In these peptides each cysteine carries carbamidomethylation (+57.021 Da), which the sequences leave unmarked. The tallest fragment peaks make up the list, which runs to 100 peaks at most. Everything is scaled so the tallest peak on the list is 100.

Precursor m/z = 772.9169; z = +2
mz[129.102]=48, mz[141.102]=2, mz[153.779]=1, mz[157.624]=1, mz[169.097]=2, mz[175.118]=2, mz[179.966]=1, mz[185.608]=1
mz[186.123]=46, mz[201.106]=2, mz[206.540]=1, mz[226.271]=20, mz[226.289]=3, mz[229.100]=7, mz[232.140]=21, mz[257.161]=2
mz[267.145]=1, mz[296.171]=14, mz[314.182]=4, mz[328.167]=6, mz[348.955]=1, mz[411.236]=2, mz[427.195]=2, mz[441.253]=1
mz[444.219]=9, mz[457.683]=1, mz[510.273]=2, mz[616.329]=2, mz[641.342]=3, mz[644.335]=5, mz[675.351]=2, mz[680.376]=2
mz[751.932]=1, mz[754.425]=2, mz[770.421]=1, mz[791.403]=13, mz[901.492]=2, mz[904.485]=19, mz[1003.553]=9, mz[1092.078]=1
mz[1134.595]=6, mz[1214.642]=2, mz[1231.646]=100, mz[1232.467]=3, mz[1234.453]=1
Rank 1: no reliable match
Precursor neutral mass: 1543.819 Da

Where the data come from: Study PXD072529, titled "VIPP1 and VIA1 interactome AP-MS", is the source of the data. Species listed for the study: Synechocystis sp. PCC 6803 and Chlamydomonas reinhardtii. Experimental condition: extract: co-immunoprecipitation eluate, in-gel trypsin digest. Proteolysis was carried out with trypsin. For these spectra the fragmentation method was HCD.